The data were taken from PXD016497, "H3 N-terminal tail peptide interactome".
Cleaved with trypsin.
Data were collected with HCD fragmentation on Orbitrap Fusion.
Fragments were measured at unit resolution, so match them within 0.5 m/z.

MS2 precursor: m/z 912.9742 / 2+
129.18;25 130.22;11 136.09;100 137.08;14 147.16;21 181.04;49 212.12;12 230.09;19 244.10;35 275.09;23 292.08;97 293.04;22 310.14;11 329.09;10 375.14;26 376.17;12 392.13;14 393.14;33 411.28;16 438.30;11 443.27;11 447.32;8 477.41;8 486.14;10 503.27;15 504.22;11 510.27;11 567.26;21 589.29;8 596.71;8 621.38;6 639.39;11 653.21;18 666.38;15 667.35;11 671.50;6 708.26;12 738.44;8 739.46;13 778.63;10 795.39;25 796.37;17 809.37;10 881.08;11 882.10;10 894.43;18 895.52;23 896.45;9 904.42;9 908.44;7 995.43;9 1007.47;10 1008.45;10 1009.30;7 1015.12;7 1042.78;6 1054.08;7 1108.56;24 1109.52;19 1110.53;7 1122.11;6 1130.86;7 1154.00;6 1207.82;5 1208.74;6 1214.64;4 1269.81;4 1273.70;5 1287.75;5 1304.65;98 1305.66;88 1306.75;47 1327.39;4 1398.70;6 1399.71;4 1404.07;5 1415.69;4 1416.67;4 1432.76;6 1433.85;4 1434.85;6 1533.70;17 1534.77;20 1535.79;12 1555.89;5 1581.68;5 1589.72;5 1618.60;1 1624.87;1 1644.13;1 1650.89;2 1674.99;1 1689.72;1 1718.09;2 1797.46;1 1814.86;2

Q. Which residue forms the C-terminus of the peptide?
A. Residue: lysine (K).

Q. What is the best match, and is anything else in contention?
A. YQTQPVTLVEVEQYK (confidence 99%)

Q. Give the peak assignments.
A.
- 147.16: y1 +K
- 310.14: y2 +Y
- 438.30: y3 +Q
- 567.26: y4 +E
- 666.38: y5 +V
- 795.39: y6 +E
- 894.43: y7 +V
- 1007.47: y8 +L
- 1108.56: y9 +T
- 1304.65: y11 +PV
- 1432.76: y12 +Q
- 1533.70: y13 +T
- 292.08: b2 +YQ
- 393.14: b3 +T
- 1287.75: y11-17
- 1415.69: y12-17
- 275.09: b2-17
- 375.14: b3-18
- 503.27: b4-18
- 1109.52: y9+i
- 1305.66: y11+i
- 1416.67: y12-17+i
- 1433.85: y12+i
- 1534.77: y13+i

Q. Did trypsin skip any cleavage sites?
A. Missed cleavages: none.

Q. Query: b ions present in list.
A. b2 and b3.

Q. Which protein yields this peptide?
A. Supervillin isoform X1 (svil.L, A0A8J1KWT2), residues 930 to 944 (not unique: other genes encoding it, 3).

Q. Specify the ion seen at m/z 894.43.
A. Ion: y7. m/z: 894.43. Corresponds to the last 7 residues (VEVEQYK), charge 1+.